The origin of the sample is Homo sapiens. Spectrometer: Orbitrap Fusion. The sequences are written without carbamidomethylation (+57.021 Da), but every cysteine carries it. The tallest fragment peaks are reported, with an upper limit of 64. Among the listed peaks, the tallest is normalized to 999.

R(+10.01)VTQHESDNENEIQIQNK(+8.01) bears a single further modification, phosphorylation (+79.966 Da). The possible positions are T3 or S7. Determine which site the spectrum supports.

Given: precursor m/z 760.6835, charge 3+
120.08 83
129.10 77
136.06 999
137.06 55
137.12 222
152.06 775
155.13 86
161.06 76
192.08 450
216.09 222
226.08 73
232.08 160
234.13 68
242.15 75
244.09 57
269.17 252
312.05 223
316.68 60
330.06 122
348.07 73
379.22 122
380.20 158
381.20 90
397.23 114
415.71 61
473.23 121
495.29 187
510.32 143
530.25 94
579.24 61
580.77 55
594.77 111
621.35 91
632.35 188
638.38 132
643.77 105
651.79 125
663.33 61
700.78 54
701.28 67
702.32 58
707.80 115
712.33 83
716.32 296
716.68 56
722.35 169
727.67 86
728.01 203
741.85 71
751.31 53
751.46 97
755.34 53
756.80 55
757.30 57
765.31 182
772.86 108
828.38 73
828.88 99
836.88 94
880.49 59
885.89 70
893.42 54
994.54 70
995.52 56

b6^2 at 381.20, b4 at 495.29 and b5 at 632.35 can be matched with the modification on S7, but not with it on T3. Modification site S7, peptide R(+10.01)VTQHES(+79.97)DNENEIQIQNK(+8.01).

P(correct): 99%
Fragment assignments: y1 (155.13); y2 (269.17); y3 (397.23); y4 (510.32); y5 (638.38); y6 (751.46); y8 (994.54); b4 (495.29); b5 (632.35); b5^2 (316.68); b6^2 (381.20); b9^2 (579.24); b10^2 (643.77); b11^2 (700.78); b12^2 (765.31); y1-H2O (137.12); y3-H2O (379.22); y3-NH3 (380.20); y5-NH3 (621.35); b7-H3PO4^2 (415.71); b8-H3PO4^2 (473.23); b9-H3PO4^2 (530.25); b10-H3PO4^2 (594.77); b11-H3PO4^2 (651.79); b12-NH3^2 (756.80); b13-H3PO4^2 (772.86); b14-H3PO4^2 (836.88); b15-H3PO4^2 (893.42); internal NE-H2O (226.08); internal IQ (242.15); internal NE (244.09); b11^2 iso1 (701.28); b12-NH3^2 iso1 (757.30)